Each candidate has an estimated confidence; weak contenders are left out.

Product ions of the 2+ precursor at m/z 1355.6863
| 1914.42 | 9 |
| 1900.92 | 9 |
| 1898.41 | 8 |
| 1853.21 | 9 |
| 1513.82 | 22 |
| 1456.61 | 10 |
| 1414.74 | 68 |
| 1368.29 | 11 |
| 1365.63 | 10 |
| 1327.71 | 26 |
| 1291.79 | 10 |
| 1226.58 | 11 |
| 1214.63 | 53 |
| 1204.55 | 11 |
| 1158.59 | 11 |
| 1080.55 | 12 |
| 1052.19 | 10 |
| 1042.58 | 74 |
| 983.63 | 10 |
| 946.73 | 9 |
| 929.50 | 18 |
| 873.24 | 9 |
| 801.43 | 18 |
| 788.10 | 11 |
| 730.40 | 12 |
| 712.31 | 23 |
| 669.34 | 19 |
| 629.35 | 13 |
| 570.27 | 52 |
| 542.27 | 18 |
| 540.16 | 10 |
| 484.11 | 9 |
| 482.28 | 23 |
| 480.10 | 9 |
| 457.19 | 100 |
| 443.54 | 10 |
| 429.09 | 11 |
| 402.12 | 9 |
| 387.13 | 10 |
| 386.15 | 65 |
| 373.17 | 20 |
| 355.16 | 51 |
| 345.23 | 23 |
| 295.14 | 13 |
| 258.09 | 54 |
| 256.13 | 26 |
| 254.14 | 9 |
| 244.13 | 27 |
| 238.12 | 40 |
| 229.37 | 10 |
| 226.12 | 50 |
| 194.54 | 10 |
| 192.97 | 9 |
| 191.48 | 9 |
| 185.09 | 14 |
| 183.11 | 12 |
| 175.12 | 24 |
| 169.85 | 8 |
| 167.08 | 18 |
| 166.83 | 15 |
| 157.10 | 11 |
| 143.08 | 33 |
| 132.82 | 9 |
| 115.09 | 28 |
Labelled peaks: y1 175.12 | y3 345.23 | y4 482.28 | y5 629.35 | y6 730.40 | y7 801.43 | y8 929.50 | y9 1042.58 | y11 1214.63 | y12 1327.71 | y13 1414.74 | y14 1513.82 | b1 143.08 | b2 244.13 | b3 373.17 | b2-H2O 226.12 | b3-H2O 355.16 | b13-H2O 1365.63 | a1 115.09 | int. PS-CO 157.10 | int. PS-H2O 167.08 | int. PS 185.09 | int. PSA-H2O 238.12 | int. PSA 256.13 | int. PC[Carbamidomethyl] 258.09 | int. PC[Carbamidomethyl]Q 386.15 | int. APC[Carbamidomethyl]Q 457.19 | int. PC[Carbamidomethyl]QAL 570.27 | int. PC[Carbamidomethyl]QALV 669.34
Likeliest peptide: [Carbamyl]-VTEPSAPC[Carbamidomethyl]QALVSIGDLQATFHGIR
Match probability: 99%
Elemental formula: C117H188N34O38S; Calculated mass: 2709.3544 Da; Bonds covered: 15 of 24; Protein: Serine/threonine-protein phosphatase 6 regulatory subunit 1 (PPP6R1, Q9UPN7); Position in protein: 788-812

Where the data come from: Organism: Homo sapiens. Experimental condition: clinical group: histologically normal; time: adult; material: CD4+ T cells; extract: basic reversed-phase peptide fractionation; method: basic reversed-phase fractionation, LTQ Orbitrap Velos; fraction: 01. Protease for the digest: trypsin. How were the ions fragmented? By HCD.